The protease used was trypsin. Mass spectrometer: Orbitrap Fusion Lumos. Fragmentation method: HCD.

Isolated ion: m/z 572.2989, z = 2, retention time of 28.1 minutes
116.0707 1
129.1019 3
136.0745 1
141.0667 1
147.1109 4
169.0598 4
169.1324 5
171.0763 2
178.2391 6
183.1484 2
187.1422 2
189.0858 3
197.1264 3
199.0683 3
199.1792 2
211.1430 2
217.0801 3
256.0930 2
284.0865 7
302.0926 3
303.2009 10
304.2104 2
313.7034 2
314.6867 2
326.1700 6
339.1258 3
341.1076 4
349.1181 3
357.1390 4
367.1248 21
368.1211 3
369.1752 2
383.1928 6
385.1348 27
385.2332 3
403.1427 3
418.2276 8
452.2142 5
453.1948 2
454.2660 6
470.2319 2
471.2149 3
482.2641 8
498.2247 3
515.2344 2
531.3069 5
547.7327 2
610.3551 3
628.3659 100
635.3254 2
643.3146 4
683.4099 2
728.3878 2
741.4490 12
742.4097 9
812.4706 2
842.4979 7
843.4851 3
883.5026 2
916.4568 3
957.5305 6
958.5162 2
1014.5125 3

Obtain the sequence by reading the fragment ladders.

The neutral mass calculated from the precursor m/z 572.2989 and charge 2+ is 1142.583 Da.

y ladder as read from the C-terminus, with water plus a proton (19.018) as the base:
y1 147.1109: +128.0931 = K
y ion 303.2009: +156.0900 = a gap that may be R, or G + V (this step gives no order)
y ion 418.2276: +115.0267 = D
y ion 531.3069: +113.0793 = L/I
y ion 628.3659: +97.0590 = P
y ion 741.4490: +113.0831 = L/I
y ion 842.4979: +101.0489 = T
y ion 957.5305: +115.0326 = D
How far from the last y ion to MH+? 186.06 = a gap that may be W, or A + D, or E + G (this step gives no order)

Beginning at a proton (1.007), read the b ions from the N-terminus:
b ion 302.0926: +301.0853 = an open gap
b ion 403.1427: +101.0501 = T

Partial sequence: [186.06]DTLPLD[156.0900]K. Read L as L or I.

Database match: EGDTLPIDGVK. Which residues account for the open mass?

EG weighs 186.064, for the gap of 186.06.
GV weighs 156.090, for the gap of 156.0900.
The peptide's calculated mass is 1142.582 Da.

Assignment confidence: 0.99
Fragment annotation: y1 147.1109; y3 303.2009; y4 418.2276; y5 531.3069; y6 628.3659; y6++ 314.6867; y7 741.4490; y8 842.4979; y9 957.5305; b3 302.0926; b4 403.1427; y1-H2O 129.1019; y6-H2O 610.3551; b2-H2O 169.0598; b3-H2O 284.0865; b4-H2O 385.1348; b5-H2O 498.2247; int LP-CO 183.1484; int DT-CO 189.0858; int DT-H2O 199.0683; int LP 211.1430; int DT 217.0801; int PID 326.1700; int PIDG 383.1928